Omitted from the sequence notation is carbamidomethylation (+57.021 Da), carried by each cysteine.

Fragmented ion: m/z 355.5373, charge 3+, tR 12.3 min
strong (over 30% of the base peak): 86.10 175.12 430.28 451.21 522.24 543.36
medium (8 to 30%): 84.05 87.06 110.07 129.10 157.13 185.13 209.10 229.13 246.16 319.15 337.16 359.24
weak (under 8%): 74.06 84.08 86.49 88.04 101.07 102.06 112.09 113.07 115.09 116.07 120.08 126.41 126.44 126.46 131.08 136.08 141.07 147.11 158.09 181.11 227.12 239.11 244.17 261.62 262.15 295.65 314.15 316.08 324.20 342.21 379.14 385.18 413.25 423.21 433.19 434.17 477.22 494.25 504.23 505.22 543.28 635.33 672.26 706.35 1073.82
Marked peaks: 175.12 y1, 246.16 y2, 359.24 y3, 430.28 y4, 543.36 y5, 209.10 b2, 337.16 b3, 451.21 b4, 522.24 b5, 261.62 b5(2+), 635.33 b6, 158.09 y1-NH3, 229.13 y2-NH3, 342.21 y3-NH3, 413.25 y4-NH3, 319.15 b3-H2O, 433.19 b4-H2O, 504.23 b5-H2O, 505.22 b5-NH3, 181.11 a2, 423.21 a4, 494.25 a5, 157.13 internal AL-CO, 185.13 internal AL, 314.15 internal AQN, 84.05 immonium Q-NH3, 86.10 immonium L/I, 87.06 immonium N, 101.07 immonium Q, 110.07 immonium H, 112.09 immonium R-NH3
Best hit: HAQNALALAR
Estimated probability: 99%
Modifications: none
Theoretical neutral mass: 1063.5887 Da
Precursor mass error: +1.3 ppm
Protein: O-acetylhomoserine aminocarboxypropyltransferase (SMACR_02379, A0A8S8ZSU4)
Location: 297-306
Neutral mass: 1063.590 Da
Order not fixed by the main ion series: H1-A2

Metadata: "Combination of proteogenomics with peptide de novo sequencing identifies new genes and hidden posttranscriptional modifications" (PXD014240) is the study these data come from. Sample source (organism): Sordaria macrospora. Sample conditions: strain: R19027 (wild type); genotype: wild type; genome: PRJNA391581; material: mycelium; time: 7 days; medium: BMM liquid medium; method: trypsin digestion, pH 8. Digestion protease: trypsin.